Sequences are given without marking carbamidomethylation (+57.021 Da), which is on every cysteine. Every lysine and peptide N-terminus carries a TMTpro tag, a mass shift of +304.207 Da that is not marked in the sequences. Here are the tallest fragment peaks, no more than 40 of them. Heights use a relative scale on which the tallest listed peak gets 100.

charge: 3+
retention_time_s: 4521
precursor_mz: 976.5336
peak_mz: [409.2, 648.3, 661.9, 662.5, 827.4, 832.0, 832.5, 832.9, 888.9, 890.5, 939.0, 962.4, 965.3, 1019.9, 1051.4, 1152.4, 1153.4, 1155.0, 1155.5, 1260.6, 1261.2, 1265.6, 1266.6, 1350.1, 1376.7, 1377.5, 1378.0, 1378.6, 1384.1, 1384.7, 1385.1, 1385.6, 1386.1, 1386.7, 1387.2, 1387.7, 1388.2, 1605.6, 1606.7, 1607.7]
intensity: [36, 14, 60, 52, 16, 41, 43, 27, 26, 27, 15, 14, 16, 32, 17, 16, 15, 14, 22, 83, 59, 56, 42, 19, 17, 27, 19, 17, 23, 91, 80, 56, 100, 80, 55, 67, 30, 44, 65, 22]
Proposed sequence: SNLTGIKPQDLTSHFGVDAYR [99%]
Intensity explained: 36% | Cleavages seen: 9 of 20 | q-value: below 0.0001 | Protein: Methionine--tRNA ligase (metG, A0ABY3WHZ4) | Protein's organism: Streptomyces formicae | Order not fixed by the main ion series: S1-L3, T4-I6, P8-D10, S13-H14, F15-D18, A19-Y20
Explained peaks:
- 409.2: y3 +AYR
- 827.4: y7
- 1051.4: y9 +SH
- 1152.4: y10 +T
- 1265.6: y11 +L
- 1605.6: y14 +PQD
- 1019.9: y15++ +K
- 1155.5: y18++ +TGI
- 890.5: b6
- 661.9: b7++ +K
- 832.5: b10++ +PQD
- 888.9: b11++ +L
- 939.0: b12++ +T
- 1260.6: b18++
- 1377.5: b20++ +AY
- 1266.6: y11 M+1

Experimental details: This one is from Streptomyces formicae. Experimental condition: material: whole-cell biomass; medium: SFM agar; time: 5 days growth. Enzyme used for proteolysis: trypsin. The spectra come from Orbitrap Eclipse, and fragmentation was by CID. MS2 resolution: low (0.5 m/z tolerance).